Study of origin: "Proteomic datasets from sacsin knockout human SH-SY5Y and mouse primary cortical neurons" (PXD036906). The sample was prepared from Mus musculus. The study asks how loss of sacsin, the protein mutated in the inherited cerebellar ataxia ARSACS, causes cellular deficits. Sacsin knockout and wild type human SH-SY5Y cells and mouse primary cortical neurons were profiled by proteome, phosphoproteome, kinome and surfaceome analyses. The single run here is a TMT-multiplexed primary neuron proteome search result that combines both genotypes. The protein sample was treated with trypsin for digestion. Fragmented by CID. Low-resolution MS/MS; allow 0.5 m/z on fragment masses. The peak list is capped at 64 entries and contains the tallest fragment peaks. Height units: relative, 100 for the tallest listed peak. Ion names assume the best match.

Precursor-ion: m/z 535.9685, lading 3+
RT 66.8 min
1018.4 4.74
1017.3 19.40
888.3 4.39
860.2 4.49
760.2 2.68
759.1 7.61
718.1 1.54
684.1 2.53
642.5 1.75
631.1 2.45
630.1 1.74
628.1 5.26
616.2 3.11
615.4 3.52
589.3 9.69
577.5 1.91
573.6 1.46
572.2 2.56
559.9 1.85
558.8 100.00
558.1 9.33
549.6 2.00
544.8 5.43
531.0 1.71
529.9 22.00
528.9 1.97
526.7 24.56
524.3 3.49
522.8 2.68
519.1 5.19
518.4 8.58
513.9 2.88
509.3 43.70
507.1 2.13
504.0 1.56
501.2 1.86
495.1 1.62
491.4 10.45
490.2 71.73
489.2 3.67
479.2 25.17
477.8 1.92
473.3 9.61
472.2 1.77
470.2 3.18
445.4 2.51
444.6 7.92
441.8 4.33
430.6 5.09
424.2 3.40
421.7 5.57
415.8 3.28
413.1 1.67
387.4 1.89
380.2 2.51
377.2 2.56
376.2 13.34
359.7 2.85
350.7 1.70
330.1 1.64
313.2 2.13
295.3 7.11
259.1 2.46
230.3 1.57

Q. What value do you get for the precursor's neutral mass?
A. From (m/z − 1.00728) × 3 we get 1604.884 Da.

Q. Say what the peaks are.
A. 376.2 [y1], 490.2 [y2], 589.3 [y3], 424.2 [y5++], 628.1 [b4], 380.2 [b5++], 888.3 [b6], 444.6 [b6++], 1017.3 [b7], 509.3 [b7++], 558.8 [b8++], 572.2 [y3-NH3], 549.6 [b8-H2O++], 529.9 [prec-H2O+++], 377.2 [y1 13C], 491.4 [y2 13C], 1018.4 [b7 13C]

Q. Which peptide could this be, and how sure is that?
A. (tmt)-LGEVMEEVNK(tmt)
Probability: 99%

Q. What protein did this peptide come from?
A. Shootin-1 (Shtn1, Q8K2Q9), residues 172 to 181.

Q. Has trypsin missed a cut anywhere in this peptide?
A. It has none.

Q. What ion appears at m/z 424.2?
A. The ion y5++ accounts for m/z 424.2: the last 5 residues (EEVNK), charge 2+.

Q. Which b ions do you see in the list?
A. b4, b5, b6, b7 and b8.